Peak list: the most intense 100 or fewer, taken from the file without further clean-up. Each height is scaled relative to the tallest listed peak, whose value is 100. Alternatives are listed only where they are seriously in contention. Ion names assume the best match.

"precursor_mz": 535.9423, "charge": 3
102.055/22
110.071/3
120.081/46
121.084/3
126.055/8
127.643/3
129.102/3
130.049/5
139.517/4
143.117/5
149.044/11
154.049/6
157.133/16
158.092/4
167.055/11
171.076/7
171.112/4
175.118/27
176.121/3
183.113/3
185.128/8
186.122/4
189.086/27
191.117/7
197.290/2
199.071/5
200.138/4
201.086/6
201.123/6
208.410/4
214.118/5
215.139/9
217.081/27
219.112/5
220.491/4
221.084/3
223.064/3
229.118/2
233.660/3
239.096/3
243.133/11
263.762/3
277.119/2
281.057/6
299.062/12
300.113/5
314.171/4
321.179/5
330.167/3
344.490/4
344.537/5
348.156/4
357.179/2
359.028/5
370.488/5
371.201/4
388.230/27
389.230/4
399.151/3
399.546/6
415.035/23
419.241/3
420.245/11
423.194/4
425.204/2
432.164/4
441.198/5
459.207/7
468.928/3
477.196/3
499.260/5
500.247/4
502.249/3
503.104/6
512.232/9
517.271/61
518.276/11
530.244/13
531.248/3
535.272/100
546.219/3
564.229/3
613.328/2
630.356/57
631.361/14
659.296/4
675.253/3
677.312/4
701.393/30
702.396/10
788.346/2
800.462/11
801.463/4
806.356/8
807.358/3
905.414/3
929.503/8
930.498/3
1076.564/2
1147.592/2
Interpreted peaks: 175.118: y(1), 388.230: y(3), 517.271: y(4), 630.356: y(5), 701.393: y(6), 800.462: y(7), 929.503: y(8), 1076.564: y(9), 217.081: b(2), 330.167: b(3), 459.207: b(4), 530.244: b(5), 677.312: b(6), 806.356: b(7), 905.414: b(8), 158.092: y(1)-NH3, 371.201: y(3)-NH3, 499.260: y(4)-H2O, 500.247: y(4)-NH3, 613.328: y(5)-NH3, 199.071: b(2)-H2O, 441.198: b(4)-H2O, 512.232: b(5)-H2O, 659.296: b(6)-H2O, 788.346: b(7)-H2O, 189.086: a(2), 502.249: a(5), 143.117: internal VA-CO, 157.133: internal AL-CO, 171.112: internal VA, 185.128: internal AL, 186.122: internal NV-CO, 191.117: internal AF-CO, 201.086: internal EA, 201.123: internal EV-CO, 214.118: internal NV, 215.139: internal EL-CO, 219.112: internal AF, 229.118: internal EV, 243.133: internal EL, 277.119: internal FE, 314.171: internal LEA, 348.156: internal EAF, 477.196: internal EAFE, 102.055: imm E, 120.081: imm F, 121.084: imm F isotope, 176.121: y(1) isotope, 389.230: y(3) isotope, 518.276: y(4) isotope, 531.248: b(5) isotope, 631.361: y(5) isotope, 702.396: y(6) isotope, 801.463: y(7) isotope, 807.358: b(7) isotope, 930.498: y(8) isotope
Best match: SELEAFEVALENVR (confidence 99%)
Mods: none | Elemental formula: C70H112N18O25 | Calculated monoisotopic mass: 1604.8046 Da | Mass error: +0.3 ppm | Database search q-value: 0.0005 | Protein: Small ribosomal subunit protein uS7 (rpsG, P66607) | Measured neutral mass: 1604.805 Da | Order taken from the database: S1-E2, N12-V13

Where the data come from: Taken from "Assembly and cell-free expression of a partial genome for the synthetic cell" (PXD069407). A multicistronic plasmid carrying several genes relevant to a synthetic cell, forming a partial minimal genome, was expressed in the recombinant PURE cell-free system. The sample: material: cell-free expression reaction (PURE system); time: 16 h at 37 °C; extract: tryptic digest. The digesting enzyme was trypsin. The mass spectrometer was Q Exactive.